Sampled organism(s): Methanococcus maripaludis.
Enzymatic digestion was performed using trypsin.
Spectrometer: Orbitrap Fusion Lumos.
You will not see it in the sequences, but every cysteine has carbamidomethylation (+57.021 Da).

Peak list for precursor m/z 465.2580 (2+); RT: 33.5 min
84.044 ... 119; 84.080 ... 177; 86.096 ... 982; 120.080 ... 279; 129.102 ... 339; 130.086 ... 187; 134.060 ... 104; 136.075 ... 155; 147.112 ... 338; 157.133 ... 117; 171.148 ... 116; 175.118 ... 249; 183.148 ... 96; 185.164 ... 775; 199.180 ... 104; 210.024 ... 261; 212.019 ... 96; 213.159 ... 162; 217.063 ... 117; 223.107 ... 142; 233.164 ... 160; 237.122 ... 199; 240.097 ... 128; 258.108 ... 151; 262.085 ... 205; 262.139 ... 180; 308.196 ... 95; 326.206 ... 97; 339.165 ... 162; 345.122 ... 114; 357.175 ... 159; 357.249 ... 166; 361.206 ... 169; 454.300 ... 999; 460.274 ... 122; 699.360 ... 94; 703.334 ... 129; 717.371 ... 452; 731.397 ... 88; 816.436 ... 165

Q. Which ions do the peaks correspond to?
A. 147.11 (y1), 357.25 (y3), 454.30 (y4), 262.09 (b2), 129.10 (y1-18), 130.09 (y1-17), 326.21 (y6-17(2+)), 345.12 (b3-18), 308.20 (internal-IPP), 84.08 (immonium K-17), 86.10 (immonium L/I)

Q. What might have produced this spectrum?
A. M(ox)NTIPPIK
Confidence in the match: near certain, 99%

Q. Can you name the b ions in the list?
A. b2.